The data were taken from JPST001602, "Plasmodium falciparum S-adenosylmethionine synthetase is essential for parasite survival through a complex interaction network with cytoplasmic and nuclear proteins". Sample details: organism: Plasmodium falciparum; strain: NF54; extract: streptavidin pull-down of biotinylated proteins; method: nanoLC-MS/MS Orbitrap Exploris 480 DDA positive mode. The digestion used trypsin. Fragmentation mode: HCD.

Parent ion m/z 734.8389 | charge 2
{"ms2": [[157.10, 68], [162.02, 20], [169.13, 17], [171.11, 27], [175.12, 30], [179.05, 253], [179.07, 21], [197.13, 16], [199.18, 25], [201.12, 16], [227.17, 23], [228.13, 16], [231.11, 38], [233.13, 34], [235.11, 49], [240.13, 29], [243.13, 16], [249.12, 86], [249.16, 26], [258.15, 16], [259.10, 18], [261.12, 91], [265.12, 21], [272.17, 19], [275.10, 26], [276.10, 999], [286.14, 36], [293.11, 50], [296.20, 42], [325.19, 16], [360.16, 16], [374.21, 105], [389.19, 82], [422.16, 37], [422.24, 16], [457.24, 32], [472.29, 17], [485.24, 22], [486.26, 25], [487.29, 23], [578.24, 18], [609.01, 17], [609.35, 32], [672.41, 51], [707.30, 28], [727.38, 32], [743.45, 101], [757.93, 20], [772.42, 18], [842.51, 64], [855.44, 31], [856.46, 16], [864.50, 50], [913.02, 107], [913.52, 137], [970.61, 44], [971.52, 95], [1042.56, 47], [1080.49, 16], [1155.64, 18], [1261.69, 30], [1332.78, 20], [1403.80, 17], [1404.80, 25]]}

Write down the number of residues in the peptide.
A total of 12 residues.

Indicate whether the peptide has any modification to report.
Affirmative: carbamidomethylation on C12.

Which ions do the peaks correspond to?
m/z 157.10: b2
m/z 179.05: y1
m/z 199.18: int. IL-CO
m/z 227.17: int. IL
m/z 233.13: int. PY-CO
m/z 258.15: a3
m/z 261.12: int. PY
m/z 265.12: int. EY-CO
m/z 275.10: int. EY-H2O
m/z 276.10: y2
m/z 286.14: b3
m/z 293.11: int. EY
m/z 374.21: int. PYI
m/z 389.19: y3
m/z 422.16: int. EYE
m/z 487.29: int. PYIL
m/z 707.30: b6
m/z 1080.49: b9

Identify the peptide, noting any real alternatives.
GVEYEEPYILPC[+57.0215]
Chance of being right: 0.99